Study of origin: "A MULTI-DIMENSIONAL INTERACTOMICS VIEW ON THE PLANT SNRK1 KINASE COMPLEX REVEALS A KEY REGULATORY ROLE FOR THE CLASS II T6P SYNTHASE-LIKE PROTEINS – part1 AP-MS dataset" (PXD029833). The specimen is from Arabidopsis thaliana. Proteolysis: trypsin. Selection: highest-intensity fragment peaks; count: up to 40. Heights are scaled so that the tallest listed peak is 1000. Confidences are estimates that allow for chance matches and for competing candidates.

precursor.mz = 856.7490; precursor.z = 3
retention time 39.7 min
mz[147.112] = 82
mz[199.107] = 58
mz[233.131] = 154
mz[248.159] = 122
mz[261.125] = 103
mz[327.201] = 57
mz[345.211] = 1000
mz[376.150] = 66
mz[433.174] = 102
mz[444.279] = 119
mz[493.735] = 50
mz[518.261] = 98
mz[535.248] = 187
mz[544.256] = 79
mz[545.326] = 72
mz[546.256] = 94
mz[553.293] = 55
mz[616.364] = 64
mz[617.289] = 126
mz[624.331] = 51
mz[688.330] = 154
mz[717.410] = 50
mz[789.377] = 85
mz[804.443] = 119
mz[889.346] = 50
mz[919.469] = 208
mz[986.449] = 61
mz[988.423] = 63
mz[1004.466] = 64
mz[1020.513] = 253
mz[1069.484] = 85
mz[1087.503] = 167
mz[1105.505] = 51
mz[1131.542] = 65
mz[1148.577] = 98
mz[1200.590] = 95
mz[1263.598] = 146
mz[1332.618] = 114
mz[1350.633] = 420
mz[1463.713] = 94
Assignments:
- 147.112: y1 +K
- 248.159: y2 +T
- 345.211: y3 +P
- 444.279: y4 +V
- 545.326: y5 +T
- 616.364: y6 +A
- 717.410: y7 +T
- 804.443: y8 +S
- 919.469: y9 +D
- 1020.513: y10 +T
- 1148.577: y11 +Q
- 1263.598: y12 +D
- 1350.633: y13 +S
- 1463.713: y14 +I
- 261.125: b2 +M(ox)L
- 376.150: b3 +D
- 433.174: b4 +G
- 546.256: b5 +L
- 617.289: b6 +A
- 688.330: b7 +A
- 789.377: b8 +T
- 1004.466: b10 +NT
- 1105.505: b11 +T
- 327.201: y3-H2O
- 1131.542: y11-NH3
- 1332.618: y13-H2O
- 553.293: b6-CH4SO
- 624.331: b7-CH4SO
- 986.449: b10-H2O
- 1087.503: b11-H2O
- 1200.590: b12-H2O
- 233.131: a2
- 518.261: a5
- 199.107: internal-PT
Rank 1: M(ox)LDGLAATNTTISDQTDSTATVPTK
Posterior probability: 99%
Modified residues: oxidation on M1
Calculated mass: 2567.2272 Da
Matched intensity: 90%
Cleavages seen: 22 of 24
Observed mass: 2567.225 Da
Stretches of unproven order: M1-L2, N9-T10